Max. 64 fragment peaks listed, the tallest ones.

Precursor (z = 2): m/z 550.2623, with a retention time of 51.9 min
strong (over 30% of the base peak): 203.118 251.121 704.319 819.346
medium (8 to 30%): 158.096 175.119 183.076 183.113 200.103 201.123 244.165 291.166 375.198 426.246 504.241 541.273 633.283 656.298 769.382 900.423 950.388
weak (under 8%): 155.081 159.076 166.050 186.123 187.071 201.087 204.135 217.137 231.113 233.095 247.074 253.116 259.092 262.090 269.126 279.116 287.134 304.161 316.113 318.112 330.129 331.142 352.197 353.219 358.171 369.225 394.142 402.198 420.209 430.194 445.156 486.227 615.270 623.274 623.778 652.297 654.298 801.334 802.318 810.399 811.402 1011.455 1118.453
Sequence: AQMLDDGPPR, secure
Chemical formula: C45H74N14O16S | Monoisotopic mass: 1098.5128 Da | Error: -2.5 ppm | Explained intensity: 21% | Bonds covered: 7 of 9 | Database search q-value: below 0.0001 | Taxon: Ruegeria pomeroyi | Stretches of unproven order: A1-Q2
Explained peaks: 175.12: y(1) | 369.23: y(3) | 426.25: y(4) | 541.27: y(5) | 656.30: y(6) | 769.38: y(7) | 900.42: y(8) | 200.10: b(2) | 331.14: b(3) | 352.20: y(3)-NH3 | 1011.46: y(9)-NH3 | 183.08: b(2)-NH3
Probable second peptide in the scan: FMDAEEAER (2+), giving 279.12: b(2) | 304.16: y(2) | 375.20: y(3) | 394.14: b(3) | 504.24: y(4) | 633.28: y(5) | 704.32: y(6) | 819.35: y(7) | 950.39: y(8)

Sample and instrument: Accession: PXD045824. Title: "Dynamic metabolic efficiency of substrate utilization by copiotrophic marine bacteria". The study's record names Alteromonas macleodii and Ruegeria pomeroyi DSS-3. The sample: strain: DSS-3; material: cells; medium: acetate. The proteins had been digested by trypsin. Run on Orbitrap Fusion.